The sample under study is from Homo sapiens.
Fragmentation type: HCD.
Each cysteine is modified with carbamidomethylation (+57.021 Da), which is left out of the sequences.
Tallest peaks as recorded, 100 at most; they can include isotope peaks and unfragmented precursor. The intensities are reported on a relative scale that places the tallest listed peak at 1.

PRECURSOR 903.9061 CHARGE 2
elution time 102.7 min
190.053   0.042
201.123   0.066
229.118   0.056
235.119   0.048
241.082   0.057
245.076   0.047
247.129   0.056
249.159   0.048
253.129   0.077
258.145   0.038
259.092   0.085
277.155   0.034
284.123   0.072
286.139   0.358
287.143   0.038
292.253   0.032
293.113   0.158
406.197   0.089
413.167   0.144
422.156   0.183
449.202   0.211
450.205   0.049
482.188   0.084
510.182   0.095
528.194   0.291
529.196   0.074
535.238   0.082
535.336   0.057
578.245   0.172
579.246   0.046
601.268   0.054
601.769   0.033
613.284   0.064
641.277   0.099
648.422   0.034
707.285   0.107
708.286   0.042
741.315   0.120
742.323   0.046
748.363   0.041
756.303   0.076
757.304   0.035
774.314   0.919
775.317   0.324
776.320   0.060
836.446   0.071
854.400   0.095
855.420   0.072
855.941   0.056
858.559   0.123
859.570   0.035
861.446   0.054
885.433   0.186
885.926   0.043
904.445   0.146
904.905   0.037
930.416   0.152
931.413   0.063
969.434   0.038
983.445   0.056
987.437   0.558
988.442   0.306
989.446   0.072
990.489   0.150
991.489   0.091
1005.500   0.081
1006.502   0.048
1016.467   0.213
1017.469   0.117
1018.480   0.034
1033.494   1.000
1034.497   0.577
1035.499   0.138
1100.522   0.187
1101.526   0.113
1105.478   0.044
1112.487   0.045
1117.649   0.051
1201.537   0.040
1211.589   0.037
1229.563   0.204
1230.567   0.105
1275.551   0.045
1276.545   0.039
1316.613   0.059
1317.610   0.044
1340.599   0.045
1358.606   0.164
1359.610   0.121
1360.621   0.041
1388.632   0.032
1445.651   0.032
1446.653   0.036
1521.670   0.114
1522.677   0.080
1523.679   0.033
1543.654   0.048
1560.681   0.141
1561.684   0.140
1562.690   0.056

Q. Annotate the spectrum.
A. y2 (247.129), y7 (774.314), y8 (930.416), y9 (987.437), y10 (1100.522), y11 (1229.563), y12 (1358.606), y13 (1521.670), b2 (286.139), b3 (449.202), b4 (578.245), b5 (707.285), b8 (1033.494), b11 (1316.613), b12 (1445.651), b13 (1560.681), y2-H2O (229.118), y7-H2O (756.303), y9-H2O (969.434), y12-H2O (1340.599), b8-NH3 (1016.467), b13-NH3 (1543.654), a2 (258.145), a8 (1005.500), internal EE-H2O (241.082), internal ED (245.076), internal IY-CO (249.159), internal EE (259.092), internal IY (277.155), internal PGE (284.123), internal YE (293.113), internal IYE (406.197), internal PGEE (413.167), internal YEE (422.156), internal PGEED (528.194), internal IYEE (535.238), internal PGEEDL (641.277), b2+i (287.143), b3+i (450.205), internal PGEED+i (529.196), b4+i (579.246), b5+i (708.286), y7-H2O+i (757.304), y7+i (775.317), y7+2i (776.320), y8+i (931.413), y9+i (988.442), y9+2i (989.446), a8+i (1006.502), b8-NH3+i (1017.469), b8-NH3+2i (1018.480), b8+i (1034.497), b8+2i (1035.499), y10+i (1101.526), y11+i (1230.567), b11+i (1317.610), y12+i (1359.610), y12+2i (1360.621), b12+i (1446.653), y13+i (1522.677), y13+2i (1523.679), b13+i (1561.684), b13+2i (1562.690)

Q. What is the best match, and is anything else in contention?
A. (carb)-EIYEELGRPGEEDLD (0.99)

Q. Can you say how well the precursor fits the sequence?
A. The error is +1.2 ppm relative to the theoretical m/z of 903.9051.

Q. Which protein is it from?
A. Zinc finger MYM-type protein 3 (ZMYM3, Q14202), residues 1356 to 1370.

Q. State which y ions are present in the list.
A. y2, y7, y8, y9, y10, y11, y12 and y13.